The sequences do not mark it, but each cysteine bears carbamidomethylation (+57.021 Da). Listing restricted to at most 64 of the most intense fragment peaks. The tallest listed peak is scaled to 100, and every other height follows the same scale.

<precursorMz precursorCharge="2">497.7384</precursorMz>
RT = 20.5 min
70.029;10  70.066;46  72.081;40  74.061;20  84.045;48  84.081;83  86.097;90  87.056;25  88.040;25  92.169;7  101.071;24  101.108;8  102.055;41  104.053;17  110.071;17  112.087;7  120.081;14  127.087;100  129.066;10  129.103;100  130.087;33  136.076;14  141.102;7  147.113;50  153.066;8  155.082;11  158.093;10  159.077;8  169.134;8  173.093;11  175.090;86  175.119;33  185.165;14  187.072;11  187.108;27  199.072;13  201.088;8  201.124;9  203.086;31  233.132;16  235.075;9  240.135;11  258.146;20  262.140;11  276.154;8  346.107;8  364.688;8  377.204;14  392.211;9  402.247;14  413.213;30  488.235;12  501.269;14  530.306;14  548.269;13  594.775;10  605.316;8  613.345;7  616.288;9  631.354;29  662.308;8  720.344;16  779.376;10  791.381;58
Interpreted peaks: 175.12 -> y1+ +R, 402.25 -> y3+ +NL, 530.31 -> y4+ +Q, 631.35 -> y5+ +T, 158.09 -> y1-NH3+, 613.35 -> y5-H2O+, 199.07 -> b2-H2O+, 346.11 -> b3-H2O+, 102.06 -> a1+, 74.06 -> immonium T, 84.05 -> immonium Q-NH3, 86.10 -> immonium L/I, 87.06 -> immonium N, 101.07 -> immonium Q, 104.05 -> immonium M, 112.09 -> immonium R-NH3
Best hit: (ac)-SSM(ox)TQNLR - good
Elemental formula: C38H67N13O16S
Calculated mass: 993.4549 Da
Bonds covered: 4 of 7
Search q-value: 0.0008
Protein: Acyl-coenzyme A thioesterase 13 (Acot13, Q9CQR4)
Position in protein: 2-9
Probable second peptide in the scan: AMADEVTEK (2+), giving 147.11 -> y1+, 203.09 -> b2+, 276.15 -> y2+, 377.20 -> y3+, 605.32 -> y5+, 720.34 -> y6+, 791.38 -> y7+

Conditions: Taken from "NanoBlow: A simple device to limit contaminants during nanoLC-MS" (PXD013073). Source species: Mus musculus. Experimental condition: material: brain tryptic digest; dose: 100 ng peptide injected. The proteins were cleaved with trypsin. The spectra come from Q Exactive, and fragmentation was by HCD.